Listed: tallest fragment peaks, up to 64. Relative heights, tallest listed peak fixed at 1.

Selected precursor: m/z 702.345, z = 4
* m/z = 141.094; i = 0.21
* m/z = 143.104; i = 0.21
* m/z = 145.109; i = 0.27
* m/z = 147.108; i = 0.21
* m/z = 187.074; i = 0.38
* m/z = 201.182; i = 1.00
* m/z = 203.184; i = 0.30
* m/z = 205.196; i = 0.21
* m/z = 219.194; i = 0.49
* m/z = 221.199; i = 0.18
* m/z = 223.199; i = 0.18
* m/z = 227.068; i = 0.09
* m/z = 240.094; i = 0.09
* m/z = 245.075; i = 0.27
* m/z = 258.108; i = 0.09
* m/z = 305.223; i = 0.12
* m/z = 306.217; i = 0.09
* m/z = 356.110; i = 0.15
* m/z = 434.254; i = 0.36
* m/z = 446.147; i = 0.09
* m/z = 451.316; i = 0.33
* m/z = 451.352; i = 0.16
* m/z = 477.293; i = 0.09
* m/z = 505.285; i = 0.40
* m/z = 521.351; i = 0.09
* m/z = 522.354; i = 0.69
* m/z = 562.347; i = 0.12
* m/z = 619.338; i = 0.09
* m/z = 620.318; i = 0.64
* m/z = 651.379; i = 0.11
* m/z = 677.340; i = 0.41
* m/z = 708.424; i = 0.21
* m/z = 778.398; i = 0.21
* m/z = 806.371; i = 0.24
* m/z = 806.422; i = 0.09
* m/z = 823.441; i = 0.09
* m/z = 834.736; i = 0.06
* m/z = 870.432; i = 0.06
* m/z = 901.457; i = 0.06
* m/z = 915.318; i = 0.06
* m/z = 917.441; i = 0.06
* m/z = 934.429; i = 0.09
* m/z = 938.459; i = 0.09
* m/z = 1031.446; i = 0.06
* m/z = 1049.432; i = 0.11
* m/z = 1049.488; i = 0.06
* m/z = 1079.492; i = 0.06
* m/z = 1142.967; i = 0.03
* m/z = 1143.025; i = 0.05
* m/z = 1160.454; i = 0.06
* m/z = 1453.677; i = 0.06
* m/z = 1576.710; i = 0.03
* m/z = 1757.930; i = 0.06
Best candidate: [+304.2054]-EADGEQDEEEK[+304.2054]DDGEAK[+304.2054] (prob. 0.99)
Modified residues: an iTRAQ 8-plex tag on the N-terminus, an iTRAQ 8-plex tag on K11 and an iTRAQ 8-plex tag on K17 | Molecular formula: C94[13C]21H184N29[15N]3O48 | Monoisotopic mass: 2805.3556 Da | Matched intensity: 40% | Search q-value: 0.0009 | Taxon: Homo sapiens | Residues the ladder does not order: E8-K11, G14-E15
Ion assignments: 258.108 [GEA internal]; 434.254 [b1]; 451.316 [y1]; 477.293 [a2]; 505.285 [b2]; 522.354 [y2]; 620.318 [b3]; 677.340 [b4]; 708.424 [y4]; 806.371 [b5]; 806.422 [y5-NH3]; 823.441 [y5]; 934.429 [b6]; 938.459 [y6]; 1031.446 [b7-H2O]; 1049.488 [b7]; 1143.025 [b15(2+)]; 1757.930 [y10]

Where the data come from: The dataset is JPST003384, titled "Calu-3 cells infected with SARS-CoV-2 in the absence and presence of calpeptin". The sample comes from Homo sapiens. The sample: strain: Calu-3; material: cells. Proteolytic enzyme: trypsin. Instrument of acquisition: TripleTOF 5600.